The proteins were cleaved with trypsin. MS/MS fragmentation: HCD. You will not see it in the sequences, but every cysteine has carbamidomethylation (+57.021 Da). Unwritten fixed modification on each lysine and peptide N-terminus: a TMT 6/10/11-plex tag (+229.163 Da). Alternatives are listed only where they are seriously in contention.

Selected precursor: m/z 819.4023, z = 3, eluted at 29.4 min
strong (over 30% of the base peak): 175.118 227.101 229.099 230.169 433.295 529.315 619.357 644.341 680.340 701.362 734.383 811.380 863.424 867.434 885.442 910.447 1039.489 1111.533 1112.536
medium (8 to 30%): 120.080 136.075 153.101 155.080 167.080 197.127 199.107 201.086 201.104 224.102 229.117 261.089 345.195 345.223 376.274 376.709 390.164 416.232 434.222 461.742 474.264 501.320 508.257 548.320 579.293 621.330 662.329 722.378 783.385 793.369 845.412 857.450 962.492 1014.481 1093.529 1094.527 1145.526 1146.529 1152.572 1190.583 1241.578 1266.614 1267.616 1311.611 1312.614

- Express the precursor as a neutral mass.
  Neutral mass = 3 × (m/z − 1.00728) = 2455.185 Da.

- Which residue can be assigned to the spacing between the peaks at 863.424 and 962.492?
  Observed difference: 99.068. Matching residue: valine (V). Residue mass: 99.068.

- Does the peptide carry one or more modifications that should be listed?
  No reportable modification.

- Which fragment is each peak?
  376.27 → y1
433.30 → y2
548.32 → y3
619.36 → y4
734.38 → y5
863.42 → y6
962.49 → y7
1093.53 → y8
1190.58 → y9
508.26 → b2
579.29 → b3
680.34 → b4
811.38 → b5
910.45 → b6
1039.49 → b7
1152.57 → b8
1266.61 → b9
845.41 → y6-H2O
662.33 → b4-H2O
793.37 → b5-H2O
783.39 → a5
136.08 → imm. Y
230.17 → intact tag
1094.53 → y8 iso1
1267.62 → b9 iso1

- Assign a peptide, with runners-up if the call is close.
  YDATMVEINPMVEDADGK (very strong, 99%)
Further peaks fit a co-eluting peptide: DALDGPSMEAEPEYTFEGLR [z=3] - y1 175.12, y3 345.22, b2 416.23, y4 474.26, b3 529.32, y5 621.33, b4 644.34, b5 701.36, y6 722.38, b7 885.44, y8 1014.48, y9 1111.53, b9 1145.53, y11 1311.61